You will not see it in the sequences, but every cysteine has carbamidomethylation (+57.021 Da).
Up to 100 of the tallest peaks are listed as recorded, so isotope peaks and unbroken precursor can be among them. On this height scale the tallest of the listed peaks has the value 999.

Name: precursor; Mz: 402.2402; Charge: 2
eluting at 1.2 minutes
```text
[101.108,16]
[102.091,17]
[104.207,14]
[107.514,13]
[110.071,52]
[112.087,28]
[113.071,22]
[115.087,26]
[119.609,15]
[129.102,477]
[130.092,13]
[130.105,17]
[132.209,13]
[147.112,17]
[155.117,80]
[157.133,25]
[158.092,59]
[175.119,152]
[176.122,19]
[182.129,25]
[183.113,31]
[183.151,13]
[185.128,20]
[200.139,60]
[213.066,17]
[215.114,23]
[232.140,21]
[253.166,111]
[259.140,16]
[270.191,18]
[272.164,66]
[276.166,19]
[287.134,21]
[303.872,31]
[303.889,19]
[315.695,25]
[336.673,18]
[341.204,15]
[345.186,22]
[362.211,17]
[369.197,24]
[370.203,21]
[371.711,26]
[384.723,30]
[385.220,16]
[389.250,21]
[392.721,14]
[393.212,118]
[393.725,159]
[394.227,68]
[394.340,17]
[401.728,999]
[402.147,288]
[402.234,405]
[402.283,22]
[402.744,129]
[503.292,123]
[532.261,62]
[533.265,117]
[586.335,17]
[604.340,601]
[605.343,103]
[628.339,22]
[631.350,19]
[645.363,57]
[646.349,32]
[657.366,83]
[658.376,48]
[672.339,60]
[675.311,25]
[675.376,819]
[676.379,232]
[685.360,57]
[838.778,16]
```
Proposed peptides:
  KATNLTR: 0.99
PTMs: none
Protein match: Lipopolysaccharide-responsive and beige-like anchor protein (LRBA, P50851)
Organism: Homo sapiens
Fragment assignments: 675.38 y6, 604.34 y5, 676.38 y6 M+1, 393.73 precursor-17(2+), 175.12 y1, 503.29 y4, 605.34 y5 M+1, 657.37 y6-18, 394.23 precursor-17(2+) M+1, 200.14 b2, 158.09 y1-17, 183.11 b2-17, 112.09 imm R-17, 182.13 b2-18, 389.25 y3, 287.13 internal-ATN, 276.17 y2, 176.12 y1 M+1, 101.11 a1, 259.14 y2-17

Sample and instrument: The sample was sourced from Homo sapiens. Sample details: material: right atrium biopsy; clinical group: mitral valve regurgitation; fraction: 9. The protein sample was treated with trypsin for digestion. Recorded with HCD fragmentation (instrument: Q Exactive).